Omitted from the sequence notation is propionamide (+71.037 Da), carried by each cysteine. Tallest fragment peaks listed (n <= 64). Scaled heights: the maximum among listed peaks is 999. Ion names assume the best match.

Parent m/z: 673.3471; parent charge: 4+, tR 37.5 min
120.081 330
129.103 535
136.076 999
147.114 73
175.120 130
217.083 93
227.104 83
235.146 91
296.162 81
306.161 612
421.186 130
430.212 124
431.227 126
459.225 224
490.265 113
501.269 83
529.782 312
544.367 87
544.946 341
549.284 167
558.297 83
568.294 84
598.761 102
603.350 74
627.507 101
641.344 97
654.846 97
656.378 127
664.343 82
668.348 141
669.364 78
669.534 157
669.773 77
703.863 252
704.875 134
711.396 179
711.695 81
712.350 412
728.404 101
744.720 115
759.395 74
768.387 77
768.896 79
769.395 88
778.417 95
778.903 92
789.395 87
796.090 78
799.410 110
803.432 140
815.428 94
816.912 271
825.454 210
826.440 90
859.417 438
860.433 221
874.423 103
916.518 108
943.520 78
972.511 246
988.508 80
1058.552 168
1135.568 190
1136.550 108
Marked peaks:
Imm-F: 120.08
Imm-Y: 136.08
y1: 175.12
int(PE): 227.10
b3: 296.16
y2: 306.16
y3: 421.19
y6²⁺: 430.21
b4: 459.23
int(KEKD): 501.27
b9²⁺: 529.78
y13³⁺: 544.95
y4: 549.28
b5: 558.30
y8²⁺: 568.29
y10²⁺: 668.35
b6-NH3: 669.36
y11²⁺: 703.86
y17³⁺: 711.70
y5: 712.35
y18³⁺: 744.72
y12²⁺: 768.39
b14-H2O²⁺: 769.40
b14²⁺: 778.42
b7: 815.43
y13²⁺: 816.91
y6: 859.42
y14²⁺: 874.42
b8: 943.52
y7: 972.51
b9: 1058.55
y8: 1135.57
Likeliest peptide: [Gln->pyro-Glu]-QALYVKEKDPEATVYIFYKDMR
Probability: 0.99
Could also be: none found
PTMs: cyclisation to pyroglutamate on the N-terminus
Molecular formula: C125H188N28O36S
Theoretical neutral mass: 2689.3462 Da
Error: +4.9 ppm
Share of listed intensity explained: 63%
From protein: Putative adenylylsulfate reductase-associated electron transfer protein QmoB (SAMN02745219_03060, A0A1M6L585)
Stretches of unproven order: Q1-L3, K6-E7, T13-V14

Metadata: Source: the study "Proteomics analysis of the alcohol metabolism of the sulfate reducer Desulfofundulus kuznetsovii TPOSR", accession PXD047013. Species sampled: Desulfofundulus sp. TPOSR. Experimental condition: strain: TPOSR (DSM 110707); genome: GCF_011393055.1; material: cells; treatment: lactate (20 mM) as electron donor; time: mid-exponential phase. Proteins were cut into peptides with trypsin. Instrument: Orbitrap Exploris 480, HCD.